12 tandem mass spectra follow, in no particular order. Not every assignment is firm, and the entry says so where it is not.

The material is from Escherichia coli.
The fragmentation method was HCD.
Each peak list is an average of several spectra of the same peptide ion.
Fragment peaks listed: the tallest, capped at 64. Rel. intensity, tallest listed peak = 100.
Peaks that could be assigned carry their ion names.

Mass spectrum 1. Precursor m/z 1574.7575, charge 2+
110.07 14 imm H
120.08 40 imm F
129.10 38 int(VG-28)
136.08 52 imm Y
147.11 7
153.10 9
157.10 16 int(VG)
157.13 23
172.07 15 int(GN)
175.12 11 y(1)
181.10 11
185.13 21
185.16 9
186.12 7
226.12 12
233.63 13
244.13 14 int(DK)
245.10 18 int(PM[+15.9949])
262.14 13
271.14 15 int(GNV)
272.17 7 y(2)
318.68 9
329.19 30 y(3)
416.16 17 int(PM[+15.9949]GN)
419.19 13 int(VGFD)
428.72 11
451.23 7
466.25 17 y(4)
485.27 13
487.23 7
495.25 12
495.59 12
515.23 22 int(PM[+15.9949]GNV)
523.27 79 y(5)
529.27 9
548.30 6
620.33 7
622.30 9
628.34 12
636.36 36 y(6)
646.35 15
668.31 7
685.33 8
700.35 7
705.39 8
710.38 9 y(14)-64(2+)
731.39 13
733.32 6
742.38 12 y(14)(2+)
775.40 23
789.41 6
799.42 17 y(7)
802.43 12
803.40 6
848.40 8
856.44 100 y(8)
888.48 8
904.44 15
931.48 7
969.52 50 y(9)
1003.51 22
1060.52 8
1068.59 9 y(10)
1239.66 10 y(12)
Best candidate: EEM[+15.9949]EKVGFDKVEIDPM[+15.9949]GNVLGYIGHGPR
ID confidence: 0.90

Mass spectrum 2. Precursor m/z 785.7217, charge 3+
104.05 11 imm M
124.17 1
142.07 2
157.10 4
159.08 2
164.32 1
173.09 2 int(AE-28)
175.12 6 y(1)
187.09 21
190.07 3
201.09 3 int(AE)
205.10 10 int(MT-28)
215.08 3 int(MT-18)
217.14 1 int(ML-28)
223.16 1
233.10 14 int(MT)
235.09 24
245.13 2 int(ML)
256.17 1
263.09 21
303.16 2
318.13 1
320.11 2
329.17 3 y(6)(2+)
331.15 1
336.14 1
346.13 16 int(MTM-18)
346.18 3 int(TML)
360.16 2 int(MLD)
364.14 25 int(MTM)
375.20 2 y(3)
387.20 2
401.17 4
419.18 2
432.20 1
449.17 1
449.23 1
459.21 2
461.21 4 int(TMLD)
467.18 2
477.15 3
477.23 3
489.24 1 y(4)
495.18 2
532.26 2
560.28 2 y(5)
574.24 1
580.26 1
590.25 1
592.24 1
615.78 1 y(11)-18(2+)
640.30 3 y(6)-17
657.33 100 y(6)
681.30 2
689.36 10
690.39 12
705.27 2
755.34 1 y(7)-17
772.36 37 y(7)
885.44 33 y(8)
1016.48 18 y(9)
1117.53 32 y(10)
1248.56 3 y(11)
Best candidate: LILSNQYKM[+15.9949]MTMLDPANAER
ID confidence: 0.85
Lower-ranked matches: LILSNQYKMM[+15.9949]TMLDPANAER 0.10
The doubt is over which residue is modified.

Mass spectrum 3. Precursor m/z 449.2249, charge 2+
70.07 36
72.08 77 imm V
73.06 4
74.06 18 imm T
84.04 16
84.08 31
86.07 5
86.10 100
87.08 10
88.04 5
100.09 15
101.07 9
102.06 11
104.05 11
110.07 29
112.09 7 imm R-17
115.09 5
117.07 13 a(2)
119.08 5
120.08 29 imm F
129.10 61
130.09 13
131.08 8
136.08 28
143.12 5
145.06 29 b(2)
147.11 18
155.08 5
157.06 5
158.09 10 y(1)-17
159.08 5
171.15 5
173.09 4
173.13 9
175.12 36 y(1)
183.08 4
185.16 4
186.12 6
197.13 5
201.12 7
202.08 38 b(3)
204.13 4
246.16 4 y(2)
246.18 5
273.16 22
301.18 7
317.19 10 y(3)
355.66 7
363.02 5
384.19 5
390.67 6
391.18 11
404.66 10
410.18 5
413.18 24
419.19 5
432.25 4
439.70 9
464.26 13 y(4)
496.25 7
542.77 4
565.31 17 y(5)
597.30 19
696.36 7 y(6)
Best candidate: SGGV[+31.9898]TFAAR
ID confidence: 0.99

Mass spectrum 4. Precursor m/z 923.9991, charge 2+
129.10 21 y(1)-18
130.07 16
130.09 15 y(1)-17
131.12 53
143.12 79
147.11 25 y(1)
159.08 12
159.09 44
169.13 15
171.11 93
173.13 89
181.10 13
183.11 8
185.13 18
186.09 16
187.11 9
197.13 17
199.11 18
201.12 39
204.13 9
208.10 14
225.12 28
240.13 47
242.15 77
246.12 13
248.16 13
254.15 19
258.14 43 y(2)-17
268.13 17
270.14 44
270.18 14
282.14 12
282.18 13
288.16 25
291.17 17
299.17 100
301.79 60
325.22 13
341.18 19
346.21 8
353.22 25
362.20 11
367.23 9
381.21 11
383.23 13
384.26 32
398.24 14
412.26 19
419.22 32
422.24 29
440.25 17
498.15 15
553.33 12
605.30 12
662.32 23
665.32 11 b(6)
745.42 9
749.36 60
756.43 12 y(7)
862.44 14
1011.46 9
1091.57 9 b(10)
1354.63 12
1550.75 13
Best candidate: EDGLHLIEIAPGVDLQK
ID confidence: 0.60
Lower-ranked matches: ALGWKPQETFESGIRK 0.05
Different peptides fit this precursor.

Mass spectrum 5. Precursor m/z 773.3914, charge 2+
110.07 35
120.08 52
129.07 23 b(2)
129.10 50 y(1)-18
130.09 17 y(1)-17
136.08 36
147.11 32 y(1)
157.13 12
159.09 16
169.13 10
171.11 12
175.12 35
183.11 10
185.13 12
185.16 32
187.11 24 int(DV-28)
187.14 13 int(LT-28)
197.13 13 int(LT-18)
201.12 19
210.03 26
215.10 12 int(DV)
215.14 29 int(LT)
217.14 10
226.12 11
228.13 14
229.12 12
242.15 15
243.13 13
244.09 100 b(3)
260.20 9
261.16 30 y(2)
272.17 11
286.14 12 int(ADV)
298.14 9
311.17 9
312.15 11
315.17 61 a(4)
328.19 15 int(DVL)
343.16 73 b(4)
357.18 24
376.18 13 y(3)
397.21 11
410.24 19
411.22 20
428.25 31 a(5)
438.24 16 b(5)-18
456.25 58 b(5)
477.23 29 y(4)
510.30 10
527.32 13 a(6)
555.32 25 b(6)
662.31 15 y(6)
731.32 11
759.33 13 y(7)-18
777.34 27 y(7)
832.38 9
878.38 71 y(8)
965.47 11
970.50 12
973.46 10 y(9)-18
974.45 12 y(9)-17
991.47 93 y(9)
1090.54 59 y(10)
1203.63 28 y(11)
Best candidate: GADVLVLTS[+27.9949]GQTDNK
ID confidence: 0.98

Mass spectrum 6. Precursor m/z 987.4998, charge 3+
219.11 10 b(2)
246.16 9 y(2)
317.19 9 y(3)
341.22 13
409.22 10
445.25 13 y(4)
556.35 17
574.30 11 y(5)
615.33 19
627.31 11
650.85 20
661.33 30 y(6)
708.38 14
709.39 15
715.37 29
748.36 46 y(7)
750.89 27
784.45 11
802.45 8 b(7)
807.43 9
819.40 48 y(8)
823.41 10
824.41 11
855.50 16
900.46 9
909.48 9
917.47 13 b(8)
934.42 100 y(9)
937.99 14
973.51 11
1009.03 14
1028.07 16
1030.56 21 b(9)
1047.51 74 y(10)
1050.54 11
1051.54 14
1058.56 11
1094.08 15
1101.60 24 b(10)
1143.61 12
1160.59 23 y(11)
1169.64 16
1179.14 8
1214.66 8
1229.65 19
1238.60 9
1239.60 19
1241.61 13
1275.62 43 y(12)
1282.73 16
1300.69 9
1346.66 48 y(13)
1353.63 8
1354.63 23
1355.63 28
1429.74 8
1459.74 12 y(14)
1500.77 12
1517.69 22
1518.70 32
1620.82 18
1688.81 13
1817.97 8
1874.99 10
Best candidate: AFLNDKLDLAQ[+0.9840]AEAIADLIDASSEQAAR
ID confidence: 0.99

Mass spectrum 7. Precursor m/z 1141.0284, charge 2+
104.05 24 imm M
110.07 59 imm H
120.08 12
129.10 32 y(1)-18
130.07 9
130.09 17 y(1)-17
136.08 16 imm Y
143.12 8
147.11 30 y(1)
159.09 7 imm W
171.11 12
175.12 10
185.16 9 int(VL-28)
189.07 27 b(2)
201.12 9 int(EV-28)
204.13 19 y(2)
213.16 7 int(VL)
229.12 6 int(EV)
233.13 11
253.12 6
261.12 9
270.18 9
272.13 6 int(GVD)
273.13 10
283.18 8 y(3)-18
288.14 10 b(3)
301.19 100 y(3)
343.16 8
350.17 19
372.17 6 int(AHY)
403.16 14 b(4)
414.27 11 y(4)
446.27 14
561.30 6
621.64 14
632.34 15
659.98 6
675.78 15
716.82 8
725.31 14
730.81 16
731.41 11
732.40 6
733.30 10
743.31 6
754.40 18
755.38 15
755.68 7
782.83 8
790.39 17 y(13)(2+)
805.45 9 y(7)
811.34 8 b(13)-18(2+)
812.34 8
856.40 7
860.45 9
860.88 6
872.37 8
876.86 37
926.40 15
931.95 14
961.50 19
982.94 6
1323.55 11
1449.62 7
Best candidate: MGVDPW[+15.9949]HNWEAHYEVLPGK
ID confidence: 0.65
Lower-ranked matches: MGVDPWHNWEAH[+15.9949]YEVLPGK 0.20; MGVDPWHNW[+15.9949]EAHYEVLPGK 0.10
The doubt is over which residue is modified.

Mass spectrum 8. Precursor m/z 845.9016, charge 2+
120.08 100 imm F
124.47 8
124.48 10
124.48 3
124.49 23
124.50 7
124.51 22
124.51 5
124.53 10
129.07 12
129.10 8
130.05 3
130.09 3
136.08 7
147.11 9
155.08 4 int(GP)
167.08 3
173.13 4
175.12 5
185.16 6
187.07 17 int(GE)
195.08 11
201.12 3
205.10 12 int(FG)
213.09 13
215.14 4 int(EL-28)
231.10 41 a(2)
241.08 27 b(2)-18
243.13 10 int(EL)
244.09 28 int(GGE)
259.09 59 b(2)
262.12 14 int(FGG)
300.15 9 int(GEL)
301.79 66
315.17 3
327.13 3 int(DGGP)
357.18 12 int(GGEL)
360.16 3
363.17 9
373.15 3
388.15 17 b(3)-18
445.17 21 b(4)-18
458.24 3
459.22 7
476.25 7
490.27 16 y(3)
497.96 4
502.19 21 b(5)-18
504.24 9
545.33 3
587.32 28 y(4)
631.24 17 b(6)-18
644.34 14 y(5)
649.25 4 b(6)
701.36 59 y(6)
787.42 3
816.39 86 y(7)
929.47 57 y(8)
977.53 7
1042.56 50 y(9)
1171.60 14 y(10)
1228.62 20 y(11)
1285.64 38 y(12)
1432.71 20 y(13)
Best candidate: EEFGGELIDGGPWLK[+43.9898]
ID confidence: 0.99

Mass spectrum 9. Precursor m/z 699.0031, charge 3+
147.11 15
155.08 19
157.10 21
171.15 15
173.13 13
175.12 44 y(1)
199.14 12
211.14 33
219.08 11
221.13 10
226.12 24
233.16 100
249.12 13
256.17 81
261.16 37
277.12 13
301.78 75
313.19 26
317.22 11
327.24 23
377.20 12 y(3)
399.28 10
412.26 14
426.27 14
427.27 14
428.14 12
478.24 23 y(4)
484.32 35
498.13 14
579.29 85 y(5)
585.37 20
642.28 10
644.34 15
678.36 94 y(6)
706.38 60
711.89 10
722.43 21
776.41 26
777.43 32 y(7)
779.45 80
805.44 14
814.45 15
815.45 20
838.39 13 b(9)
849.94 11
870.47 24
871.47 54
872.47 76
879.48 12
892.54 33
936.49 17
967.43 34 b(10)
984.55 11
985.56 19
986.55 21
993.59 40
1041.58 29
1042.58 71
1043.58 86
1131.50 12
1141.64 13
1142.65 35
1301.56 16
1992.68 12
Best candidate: AAMDAAHGIEYSTVVTTMAR
ID confidence: 0.90

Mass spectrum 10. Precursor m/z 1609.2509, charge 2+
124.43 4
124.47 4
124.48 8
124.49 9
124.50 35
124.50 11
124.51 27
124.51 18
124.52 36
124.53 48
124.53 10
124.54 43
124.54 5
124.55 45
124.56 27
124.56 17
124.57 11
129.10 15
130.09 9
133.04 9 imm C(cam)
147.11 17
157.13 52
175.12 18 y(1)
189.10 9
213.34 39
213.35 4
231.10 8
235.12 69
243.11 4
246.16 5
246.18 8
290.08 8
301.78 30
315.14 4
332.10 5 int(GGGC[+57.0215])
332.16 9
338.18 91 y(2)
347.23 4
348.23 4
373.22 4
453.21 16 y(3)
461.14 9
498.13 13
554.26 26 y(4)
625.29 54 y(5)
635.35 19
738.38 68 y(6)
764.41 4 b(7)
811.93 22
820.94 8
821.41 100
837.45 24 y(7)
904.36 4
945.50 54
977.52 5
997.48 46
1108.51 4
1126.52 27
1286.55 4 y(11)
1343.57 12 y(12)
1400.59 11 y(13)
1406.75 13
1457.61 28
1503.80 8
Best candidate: LEDLPVPTIAAVNGY[+79.9663]ALGGGC[+57.0215]ECVLATDYR
ID confidence: 0.80
Lower-ranked matches: LEDLPVPT[+79.9663]IAAVNGYALGGGC[+57.0215]ECVLATDYR 0.10
The doubt is over which residue is modified.

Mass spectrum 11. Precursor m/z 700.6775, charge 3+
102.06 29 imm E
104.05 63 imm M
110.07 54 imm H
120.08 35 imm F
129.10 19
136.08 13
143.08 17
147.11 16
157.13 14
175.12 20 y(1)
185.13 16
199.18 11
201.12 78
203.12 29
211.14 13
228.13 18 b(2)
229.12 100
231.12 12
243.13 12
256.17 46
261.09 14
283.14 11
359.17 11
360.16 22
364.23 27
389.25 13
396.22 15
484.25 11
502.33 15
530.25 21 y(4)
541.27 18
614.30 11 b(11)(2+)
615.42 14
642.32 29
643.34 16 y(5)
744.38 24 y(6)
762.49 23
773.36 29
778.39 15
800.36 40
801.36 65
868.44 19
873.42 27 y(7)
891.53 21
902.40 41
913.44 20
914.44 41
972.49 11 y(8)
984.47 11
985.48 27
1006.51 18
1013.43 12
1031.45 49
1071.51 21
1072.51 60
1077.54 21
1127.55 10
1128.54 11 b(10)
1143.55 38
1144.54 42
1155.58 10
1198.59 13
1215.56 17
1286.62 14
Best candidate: VQDTHELFSAVETLSHMR
ID confidence: 0.90

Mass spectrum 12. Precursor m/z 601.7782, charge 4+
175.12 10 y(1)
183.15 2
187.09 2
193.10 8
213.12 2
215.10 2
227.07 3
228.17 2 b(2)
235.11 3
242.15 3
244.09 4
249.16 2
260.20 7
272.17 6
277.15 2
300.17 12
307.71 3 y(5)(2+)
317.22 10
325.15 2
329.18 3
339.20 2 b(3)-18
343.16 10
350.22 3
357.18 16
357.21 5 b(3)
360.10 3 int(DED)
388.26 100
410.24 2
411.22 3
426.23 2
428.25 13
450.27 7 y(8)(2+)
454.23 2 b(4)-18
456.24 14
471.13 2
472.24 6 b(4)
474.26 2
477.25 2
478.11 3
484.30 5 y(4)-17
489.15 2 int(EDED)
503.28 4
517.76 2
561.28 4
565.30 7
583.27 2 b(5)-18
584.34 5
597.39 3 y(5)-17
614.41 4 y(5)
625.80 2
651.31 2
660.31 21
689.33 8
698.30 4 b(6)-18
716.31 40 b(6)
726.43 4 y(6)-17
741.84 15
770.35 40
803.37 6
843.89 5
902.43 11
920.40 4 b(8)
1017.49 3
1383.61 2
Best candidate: KVEDEDFGYCESCGVEIGIRR
ID confidence: 0.90